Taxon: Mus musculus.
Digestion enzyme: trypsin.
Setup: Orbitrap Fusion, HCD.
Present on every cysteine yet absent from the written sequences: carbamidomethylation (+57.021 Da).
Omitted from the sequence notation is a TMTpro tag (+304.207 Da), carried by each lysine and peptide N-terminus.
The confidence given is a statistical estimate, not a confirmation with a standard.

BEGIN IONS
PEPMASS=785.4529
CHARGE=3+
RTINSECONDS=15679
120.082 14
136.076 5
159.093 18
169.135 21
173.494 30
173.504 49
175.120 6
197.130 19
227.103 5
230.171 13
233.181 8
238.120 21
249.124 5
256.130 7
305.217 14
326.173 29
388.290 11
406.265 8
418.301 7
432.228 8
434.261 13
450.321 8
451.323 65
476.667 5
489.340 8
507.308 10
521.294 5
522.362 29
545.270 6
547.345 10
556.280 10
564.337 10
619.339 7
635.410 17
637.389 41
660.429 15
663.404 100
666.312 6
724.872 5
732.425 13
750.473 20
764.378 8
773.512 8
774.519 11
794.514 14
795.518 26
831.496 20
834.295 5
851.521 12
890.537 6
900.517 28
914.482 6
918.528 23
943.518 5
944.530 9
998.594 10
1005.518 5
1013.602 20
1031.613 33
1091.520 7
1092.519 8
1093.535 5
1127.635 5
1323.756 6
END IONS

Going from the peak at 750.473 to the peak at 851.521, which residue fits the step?
The gap comes to 101.048. The residue that fits is threonine (T), residue mass 101.048.

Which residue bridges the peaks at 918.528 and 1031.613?
The residue matching the gap of 113.085 is leucine or isoleucine (L/I), residue mass 113.084.

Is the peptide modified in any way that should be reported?
No modification to report.

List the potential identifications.
TTGVPASLPVEFTIDAK
Confidence: 99%

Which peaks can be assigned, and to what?
120.082 immonium F; 169.135 internal-VP-CO; 197.130 internal-VP; 238.120 internal-PAS-H2O; 249.124 internal-FT; 256.130 internal-PAS; 305.217 cleaved tag; 326.173 internal-PVE; 406.265 b1; 451.323 y1; 507.308 b2; 522.362 y2; 564.337 b3; 635.410 a4; 637.389 y3; 663.404 b4; 750.473 y4; 831.496 b6; 851.521 y5; 890.537 a7; 900.517 b7-H2O; 918.528 b7; 998.594 y6; 1013.602 b8-H2O; 1031.613 b8; 1127.635 y7; 1323.756 y9